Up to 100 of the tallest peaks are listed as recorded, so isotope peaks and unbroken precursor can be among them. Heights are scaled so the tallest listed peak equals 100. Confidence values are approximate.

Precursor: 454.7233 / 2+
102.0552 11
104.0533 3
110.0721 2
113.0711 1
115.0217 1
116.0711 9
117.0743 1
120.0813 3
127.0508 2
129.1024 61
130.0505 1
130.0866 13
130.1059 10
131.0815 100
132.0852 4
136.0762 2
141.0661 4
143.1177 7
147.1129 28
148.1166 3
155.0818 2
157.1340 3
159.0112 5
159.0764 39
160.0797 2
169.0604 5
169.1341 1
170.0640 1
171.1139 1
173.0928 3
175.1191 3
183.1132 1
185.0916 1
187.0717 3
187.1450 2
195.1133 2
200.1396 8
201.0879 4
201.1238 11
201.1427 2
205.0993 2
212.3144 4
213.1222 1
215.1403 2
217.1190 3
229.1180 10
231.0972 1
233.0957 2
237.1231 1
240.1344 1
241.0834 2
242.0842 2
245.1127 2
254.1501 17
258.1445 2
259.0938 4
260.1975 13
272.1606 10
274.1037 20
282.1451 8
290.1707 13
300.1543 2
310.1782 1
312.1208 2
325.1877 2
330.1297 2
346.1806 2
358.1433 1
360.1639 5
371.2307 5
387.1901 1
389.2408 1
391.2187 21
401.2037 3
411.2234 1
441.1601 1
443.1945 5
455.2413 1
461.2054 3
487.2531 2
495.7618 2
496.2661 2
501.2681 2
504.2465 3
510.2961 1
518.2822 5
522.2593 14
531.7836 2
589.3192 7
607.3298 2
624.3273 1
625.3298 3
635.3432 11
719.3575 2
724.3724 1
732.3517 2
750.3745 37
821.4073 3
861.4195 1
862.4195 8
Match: SADLMTE[Methyl]K (high, 90%)
Mods: methylation on E7
Calculated monoisotopic mass: 907.4321 Da
Error: -0.0 ppm
Matched intensity: 67%
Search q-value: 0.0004
Source protein: Large ribosomal subunit protein uL23 (rplW, P42924)
Location: 17-24
Order not shown by the fragments: none
Fragment ions: 131.0815 (a2); 129.1024 (y1-H2O); 159.0764 (b2); 750.3745 (y6); 147.1129 (y1); 391.2187 (y3); 274.1037 (b3); 522.2593 (y4); 130.0866 (y1-NH3); 290.1707 (y2); 635.3432 (y5); 201.1238 (DL-CO internal); 130.1059 (y1-H2O+i); 272.1606 (y2-H2O); 229.1180 (DL internal); 132.0852 (a2+i); 141.0661 (b2-H2O); 187.0717 (AD internal); 821.4073 (y7); 148.1166 (y1+i); 104.0533 (immonium M); 217.1190 (TE[Methyl]-CO internal); 461.2054 (DLMT internal); 504.2465 (y4-H2O); 160.0797 (b2+i); 245.1127 (TE[Methyl] internal); 233.0957 (MT internal); 346.1806 (LMT internal); 300.1543 (ADL internal); 205.0993 (MT-CO internal); 387.1901 (b4)

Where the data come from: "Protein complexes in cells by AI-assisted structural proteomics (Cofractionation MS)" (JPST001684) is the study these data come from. The sample derives from Bacillus subtilis subsp. subtilis str. 168. The sample: strain: 168. Protease: trypsin. Acquired on Q Exactive.